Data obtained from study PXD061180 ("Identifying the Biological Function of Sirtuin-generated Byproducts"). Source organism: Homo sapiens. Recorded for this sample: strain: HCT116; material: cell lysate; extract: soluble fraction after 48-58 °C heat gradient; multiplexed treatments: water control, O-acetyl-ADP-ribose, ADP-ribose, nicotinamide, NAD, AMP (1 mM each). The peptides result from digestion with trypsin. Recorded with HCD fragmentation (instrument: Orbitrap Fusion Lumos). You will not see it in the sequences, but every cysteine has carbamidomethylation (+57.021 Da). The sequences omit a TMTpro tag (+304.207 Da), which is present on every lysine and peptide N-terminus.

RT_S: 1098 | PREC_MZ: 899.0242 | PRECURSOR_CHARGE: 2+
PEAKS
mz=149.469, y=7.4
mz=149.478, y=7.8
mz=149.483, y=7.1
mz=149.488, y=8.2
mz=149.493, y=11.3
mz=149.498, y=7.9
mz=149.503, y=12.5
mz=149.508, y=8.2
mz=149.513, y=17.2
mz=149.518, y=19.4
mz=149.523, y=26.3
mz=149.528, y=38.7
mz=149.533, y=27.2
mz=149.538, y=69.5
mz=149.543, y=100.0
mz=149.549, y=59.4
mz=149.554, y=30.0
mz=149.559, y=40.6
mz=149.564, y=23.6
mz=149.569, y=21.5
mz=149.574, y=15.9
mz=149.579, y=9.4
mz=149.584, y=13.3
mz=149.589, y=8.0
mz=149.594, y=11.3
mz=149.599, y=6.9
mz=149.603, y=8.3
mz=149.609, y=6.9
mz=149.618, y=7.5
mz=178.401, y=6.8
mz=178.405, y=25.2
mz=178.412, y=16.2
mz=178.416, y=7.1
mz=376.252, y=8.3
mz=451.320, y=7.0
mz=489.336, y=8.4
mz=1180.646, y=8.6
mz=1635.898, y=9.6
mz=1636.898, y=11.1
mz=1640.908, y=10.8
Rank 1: AIQSSQAGGELK - uncertain
Observed mass: 1796.034 Da
Fragment assignments: b1 376.25, y1 451.32, b2 489.34, y9 1180.65